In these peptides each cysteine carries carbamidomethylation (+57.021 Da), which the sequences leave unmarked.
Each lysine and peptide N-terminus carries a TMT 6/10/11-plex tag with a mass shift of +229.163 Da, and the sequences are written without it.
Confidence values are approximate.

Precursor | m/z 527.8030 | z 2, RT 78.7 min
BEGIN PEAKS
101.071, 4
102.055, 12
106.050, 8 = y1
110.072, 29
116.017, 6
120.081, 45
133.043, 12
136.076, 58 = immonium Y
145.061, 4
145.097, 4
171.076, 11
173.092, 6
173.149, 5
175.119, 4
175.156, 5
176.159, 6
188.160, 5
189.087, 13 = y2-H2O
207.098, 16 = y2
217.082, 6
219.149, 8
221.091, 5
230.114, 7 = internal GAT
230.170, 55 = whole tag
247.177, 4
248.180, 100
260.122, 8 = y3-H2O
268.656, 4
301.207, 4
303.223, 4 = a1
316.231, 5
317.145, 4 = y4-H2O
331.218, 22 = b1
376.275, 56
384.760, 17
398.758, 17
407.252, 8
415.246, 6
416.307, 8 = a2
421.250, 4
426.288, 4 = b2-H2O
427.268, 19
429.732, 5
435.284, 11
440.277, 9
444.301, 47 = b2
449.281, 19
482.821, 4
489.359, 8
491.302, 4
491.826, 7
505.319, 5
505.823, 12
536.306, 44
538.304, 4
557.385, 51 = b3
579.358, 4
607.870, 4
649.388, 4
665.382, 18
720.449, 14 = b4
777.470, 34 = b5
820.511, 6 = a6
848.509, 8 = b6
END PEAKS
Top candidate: TLIYGATS
Conf.: very strong, 99%
Mods: only the fixed ones
Calculated monoisotopic mass: 1053.5909 Da
Precursor mass error: +0.5 ppm
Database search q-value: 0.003
Measured neutral mass: 1053.591 Da
Peptide ends: one end was not made by the enzyme
Order taken from the database: none

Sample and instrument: The material is from Bos taurus. The sample: material: serum. The digesting enzyme was trypsin. Acquisition was done on Q Exactive.